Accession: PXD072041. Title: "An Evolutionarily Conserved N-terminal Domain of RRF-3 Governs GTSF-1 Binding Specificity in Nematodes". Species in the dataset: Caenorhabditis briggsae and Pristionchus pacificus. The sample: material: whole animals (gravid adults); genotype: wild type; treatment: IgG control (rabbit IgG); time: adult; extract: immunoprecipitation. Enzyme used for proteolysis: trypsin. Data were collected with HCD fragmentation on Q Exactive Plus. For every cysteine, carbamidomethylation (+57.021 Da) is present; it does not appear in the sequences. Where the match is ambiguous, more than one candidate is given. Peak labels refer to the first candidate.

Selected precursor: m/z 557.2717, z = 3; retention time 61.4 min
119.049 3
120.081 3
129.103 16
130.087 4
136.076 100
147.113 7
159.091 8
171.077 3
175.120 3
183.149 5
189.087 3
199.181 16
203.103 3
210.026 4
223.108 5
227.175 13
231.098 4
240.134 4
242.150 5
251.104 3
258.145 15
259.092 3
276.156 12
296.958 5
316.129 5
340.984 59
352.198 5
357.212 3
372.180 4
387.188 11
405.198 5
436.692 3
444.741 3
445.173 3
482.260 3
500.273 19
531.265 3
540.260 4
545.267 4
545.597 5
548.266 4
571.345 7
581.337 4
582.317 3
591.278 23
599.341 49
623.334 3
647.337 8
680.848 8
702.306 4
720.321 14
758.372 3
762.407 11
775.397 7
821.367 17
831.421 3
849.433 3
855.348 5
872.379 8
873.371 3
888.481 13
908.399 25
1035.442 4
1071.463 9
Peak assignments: 147.113 -> y1, 276.156 -> y2, 405.198 -> y3, 203.103 -> y3++, 591.278 -> y4, 720.321 -> y5, 821.367 -> y6, 908.399 -> y7, 1071.463 -> y8, 258.145 -> b2, 387.188 -> b3, 500.273 -> b4, 599.341 -> b5, 762.407 -> b6, 849.433 -> b7, 129.103 -> y1-H2O, 130.087 -> y1-NH3, 702.306 -> y5-H2O, 240.134 -> b2-H2O, 482.260 -> b4-H2O, 582.317 -> b5-NH3, 831.421 -> b7-H2O, 531.265 -> b9-H2O++, 571.345 -> a5, 171.077 -> internal-ST-H2O, 189.087 -> internal-ST, 223.108 -> internal-YS-CO, 231.098 -> internal-TE, 251.104 -> internal-YS, 259.092 -> internal-EE, 316.129 -> internal-EW, 372.180 -> internal-EEL, 445.173 -> internal-EWE, 136.076 -> imm. Y, 159.091 -> imm. W
Proposed sequence: KEELVYSTEWEEK (0.99)
Chemical formula: C75H112N16O27
Mass error: +3.0 ppm
Explained intensity: 66%
Bonds covered: 11 of 12
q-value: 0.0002
Neutral mass: 1668.793 Da